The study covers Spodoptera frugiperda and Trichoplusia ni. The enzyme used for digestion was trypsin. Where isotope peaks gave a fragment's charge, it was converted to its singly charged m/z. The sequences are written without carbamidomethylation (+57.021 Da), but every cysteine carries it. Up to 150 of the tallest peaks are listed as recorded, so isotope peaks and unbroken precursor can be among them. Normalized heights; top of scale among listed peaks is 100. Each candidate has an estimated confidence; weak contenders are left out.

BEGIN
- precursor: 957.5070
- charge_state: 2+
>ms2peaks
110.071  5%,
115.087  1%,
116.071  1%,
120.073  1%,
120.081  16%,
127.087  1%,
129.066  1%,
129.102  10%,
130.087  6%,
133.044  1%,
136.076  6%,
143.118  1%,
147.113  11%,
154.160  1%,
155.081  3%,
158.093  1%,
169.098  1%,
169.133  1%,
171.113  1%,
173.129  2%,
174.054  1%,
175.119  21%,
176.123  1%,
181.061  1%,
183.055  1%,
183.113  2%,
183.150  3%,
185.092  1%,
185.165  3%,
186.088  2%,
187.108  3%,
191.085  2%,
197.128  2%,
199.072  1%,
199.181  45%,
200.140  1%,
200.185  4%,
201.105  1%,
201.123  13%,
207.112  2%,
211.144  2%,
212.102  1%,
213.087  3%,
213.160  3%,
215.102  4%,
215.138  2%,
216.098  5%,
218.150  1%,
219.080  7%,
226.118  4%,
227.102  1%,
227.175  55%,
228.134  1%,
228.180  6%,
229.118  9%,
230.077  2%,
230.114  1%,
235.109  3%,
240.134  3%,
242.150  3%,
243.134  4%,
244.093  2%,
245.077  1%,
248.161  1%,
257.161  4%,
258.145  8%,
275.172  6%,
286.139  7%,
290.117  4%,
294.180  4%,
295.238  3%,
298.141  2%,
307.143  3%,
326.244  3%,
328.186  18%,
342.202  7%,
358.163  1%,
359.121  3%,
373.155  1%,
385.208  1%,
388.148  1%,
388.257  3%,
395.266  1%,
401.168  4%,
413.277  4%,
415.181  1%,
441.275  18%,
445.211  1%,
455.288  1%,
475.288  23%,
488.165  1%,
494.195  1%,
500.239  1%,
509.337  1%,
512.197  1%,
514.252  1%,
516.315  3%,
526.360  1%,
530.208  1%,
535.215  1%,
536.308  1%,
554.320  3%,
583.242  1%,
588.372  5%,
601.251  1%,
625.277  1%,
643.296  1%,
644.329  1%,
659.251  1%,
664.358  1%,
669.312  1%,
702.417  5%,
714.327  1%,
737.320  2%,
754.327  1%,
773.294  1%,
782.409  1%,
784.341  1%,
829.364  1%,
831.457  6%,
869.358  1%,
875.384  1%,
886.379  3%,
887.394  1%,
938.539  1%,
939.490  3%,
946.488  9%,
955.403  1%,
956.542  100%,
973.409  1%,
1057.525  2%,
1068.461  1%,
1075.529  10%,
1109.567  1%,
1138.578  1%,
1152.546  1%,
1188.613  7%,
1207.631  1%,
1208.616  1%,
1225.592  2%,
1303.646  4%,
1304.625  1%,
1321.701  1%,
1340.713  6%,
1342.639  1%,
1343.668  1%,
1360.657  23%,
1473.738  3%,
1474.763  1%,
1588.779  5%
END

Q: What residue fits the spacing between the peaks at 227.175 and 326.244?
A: The spacing of 99.069 matches valine (V), whose residue mass is 99.068.

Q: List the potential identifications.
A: LLVDIGDLEDENISLQK, 0.99

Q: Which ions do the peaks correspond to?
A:
m/z 129.102: y1-18
m/z 130.087: y1-17
m/z 143.118: IG-28 internal
m/z 147.113: y1
m/z 171.113: IG internal
m/z 173.129: IS-28 internal
m/z 183.113: IS-18 internal
m/z 185.165: LV-28 internal
m/z 187.108: VD-28 internal
m/z 199.181: a2
m/z 200.140: NI-28 internal
m/z 200.185: a2 isotope
m/z 201.123: IS internal
m/z 213.160: LV internal
m/z 215.102: VD internal
m/z 215.138: LE-28 internal
m/z 216.098: EN-28 internal
m/z 227.175: b2
m/z 228.134: NI internal
m/z 228.180: b2 isotope
m/z 229.118: DI internal
m/z 242.150: LQ internal
m/z 243.134: LE internal
m/z 244.093: EN internal
m/z 245.077: ED internal
m/z 257.161: y2-18
m/z 258.145: y2-17
m/z 275.172: y2
m/z 286.139: DIG internal
m/z 326.244: b3
m/z 328.186: LVD internal
m/z 358.163: DLE internal
m/z 359.121: DEN internal
m/z 385.208: VDIG internal
m/z 388.257: y3
m/z 401.168: DIGD internal
m/z 413.277: a4
m/z 415.181: GDLE internal
m/z 441.275: b4
m/z 475.288: y4
m/z 488.165: EDEN internal
m/z 588.372: y5
m/z 702.417: y6
m/z 831.457: y7
m/z 946.488: y8
m/z 1057.525: y9-18
m/z 1075.529: y9
m/z 1188.613: y10
m/z 1303.646: y11
m/z 1342.639: y12-18
m/z 1360.657: y12
m/z 1473.738: y13
m/z 1588.779: y14

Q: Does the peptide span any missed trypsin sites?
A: Zero.

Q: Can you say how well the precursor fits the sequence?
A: The error is +0.1 ppm relative to the theoretical m/z of 957.5069.